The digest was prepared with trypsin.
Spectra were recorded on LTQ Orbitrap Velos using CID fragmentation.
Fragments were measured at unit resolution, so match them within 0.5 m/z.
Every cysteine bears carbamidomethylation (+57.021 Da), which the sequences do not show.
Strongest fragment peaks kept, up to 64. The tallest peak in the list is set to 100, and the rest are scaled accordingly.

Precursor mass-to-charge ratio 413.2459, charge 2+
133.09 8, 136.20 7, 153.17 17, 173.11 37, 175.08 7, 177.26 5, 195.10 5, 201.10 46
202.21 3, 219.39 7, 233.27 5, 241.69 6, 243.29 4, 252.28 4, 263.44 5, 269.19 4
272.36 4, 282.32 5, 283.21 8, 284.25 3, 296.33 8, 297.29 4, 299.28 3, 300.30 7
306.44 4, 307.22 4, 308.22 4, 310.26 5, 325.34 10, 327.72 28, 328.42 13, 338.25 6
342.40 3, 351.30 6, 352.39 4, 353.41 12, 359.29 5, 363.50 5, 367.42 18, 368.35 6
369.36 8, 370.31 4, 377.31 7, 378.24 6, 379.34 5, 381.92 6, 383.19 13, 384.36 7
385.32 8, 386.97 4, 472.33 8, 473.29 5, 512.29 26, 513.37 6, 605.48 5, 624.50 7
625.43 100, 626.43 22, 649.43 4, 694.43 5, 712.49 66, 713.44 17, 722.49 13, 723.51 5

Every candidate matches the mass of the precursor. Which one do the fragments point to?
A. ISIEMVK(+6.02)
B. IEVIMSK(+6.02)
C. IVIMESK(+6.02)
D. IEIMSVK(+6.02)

Option A: ISIEMVK(+6.02).

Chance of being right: 99%
Peak identities: 153.17 [y1], 252.28 [y2], 383.19 [y3], 512.29 [y4], 625.43 [y5], 712.49 [y6], 201.10 [b2], 694.43 [y6-H2O], 173.11 [a2], 513.37 [y4 iso1], 626.43 [y5 iso1], 713.44 [y6 iso1]